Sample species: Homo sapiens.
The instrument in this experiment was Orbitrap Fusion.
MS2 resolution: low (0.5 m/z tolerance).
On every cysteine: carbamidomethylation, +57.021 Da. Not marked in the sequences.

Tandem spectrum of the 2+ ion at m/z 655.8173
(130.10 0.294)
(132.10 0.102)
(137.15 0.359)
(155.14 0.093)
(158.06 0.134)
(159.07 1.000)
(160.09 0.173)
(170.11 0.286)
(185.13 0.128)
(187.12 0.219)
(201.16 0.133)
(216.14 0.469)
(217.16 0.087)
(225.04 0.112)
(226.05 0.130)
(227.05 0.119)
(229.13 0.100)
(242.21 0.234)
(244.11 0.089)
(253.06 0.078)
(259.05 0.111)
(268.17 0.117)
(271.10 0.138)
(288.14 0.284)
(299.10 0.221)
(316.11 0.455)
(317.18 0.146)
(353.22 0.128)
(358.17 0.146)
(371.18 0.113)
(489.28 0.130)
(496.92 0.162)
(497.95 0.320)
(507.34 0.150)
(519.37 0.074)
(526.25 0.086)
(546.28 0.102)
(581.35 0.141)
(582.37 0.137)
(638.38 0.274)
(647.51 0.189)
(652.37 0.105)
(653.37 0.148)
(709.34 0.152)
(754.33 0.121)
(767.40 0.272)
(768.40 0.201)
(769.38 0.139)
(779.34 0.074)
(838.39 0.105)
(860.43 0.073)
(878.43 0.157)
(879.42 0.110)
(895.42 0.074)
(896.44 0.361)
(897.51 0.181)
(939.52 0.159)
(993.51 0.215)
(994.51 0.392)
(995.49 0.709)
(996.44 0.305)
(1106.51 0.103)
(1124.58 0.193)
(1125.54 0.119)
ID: WEVEEMK(+8.01)ESK(+8.01)
Confidence: high, 99%
Close rivals: none in contention
Chemical formula: C44[13C]12H87N9[15N]4O20S
Theoretical neutral mass: 1309.6195 Da
Explained intensity: 38%
From protein: Calnexin (CANX, P27824)
Location: 104-113
Taxon: Homo sapiens
Measured neutral mass: 1309.620 Da
Residues the ladder does not order: none
Explained peaks:
mz,ion
137.15,y(1)-H2O
155.14,y(1)
242.21,y(2)
288.14,a(2)
316.11,b(2)
353.22,y(3)-H2O
371.18,y(3)
489.28,y(4)-H2O or y(8)-H2O++
507.34,y(4)
526.25,b(4)-H2O
638.38,y(5)
767.40,y(6)
878.43,y(7)-H2O
896.44,y(7)
897.51,y(7) M+1
995.49,y(8)
996.44,y(8) M+1
1106.51,y(9)-H2O
1124.58,y(9)
1125.54,y(9) M+1